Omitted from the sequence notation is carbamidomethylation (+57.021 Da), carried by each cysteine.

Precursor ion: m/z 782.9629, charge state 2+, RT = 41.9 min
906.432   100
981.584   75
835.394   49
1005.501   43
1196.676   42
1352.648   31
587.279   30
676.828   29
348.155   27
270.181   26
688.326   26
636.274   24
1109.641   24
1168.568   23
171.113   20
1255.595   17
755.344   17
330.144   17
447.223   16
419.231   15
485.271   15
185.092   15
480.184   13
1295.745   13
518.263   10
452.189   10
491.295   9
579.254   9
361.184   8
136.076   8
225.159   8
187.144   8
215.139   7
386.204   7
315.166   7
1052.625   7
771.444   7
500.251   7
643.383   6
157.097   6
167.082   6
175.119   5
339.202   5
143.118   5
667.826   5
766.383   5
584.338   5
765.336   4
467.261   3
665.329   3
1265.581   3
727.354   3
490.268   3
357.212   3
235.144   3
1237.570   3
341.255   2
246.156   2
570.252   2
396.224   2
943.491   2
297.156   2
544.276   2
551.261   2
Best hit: VAVVSGAPLQGQLVAR
Assignment confidence: very strong
Precursor error: +1.0 ppm; Share of listed intensity explained: 29%; Backbone bonds with an ion: 10 of 15; Protein match: Syntenin-1 (SDCBP, O00560); Taxon: Homo sapiens; Precursor neutral mass: 1563.911 Da; Order taken from the database: V1-A2, P8-L9, G11-V14
Ions assigned: 143.118 [a2+] | 171.113 [b2+] | 175.119 [y1+] | 246.156 [y2+] | 270.181 [b3+] | 315.166 [internal-VSGA] | 339.202 [internal-PLQ] | 357.212 [internal-AVVS] | 396.224 [internal-PLQG] | 491.295 [y9++] | 584.338 [b7+] | 643.383 [y6+] | 771.444 [y7+] | 981.584 [y9+] | 1052.625 [y10+] | 1109.641 [y11+] | 1196.676 [y12+] | 1295.745 [y13+]

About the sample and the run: The material is from Homo sapiens. Peptides were fragmented with HCD.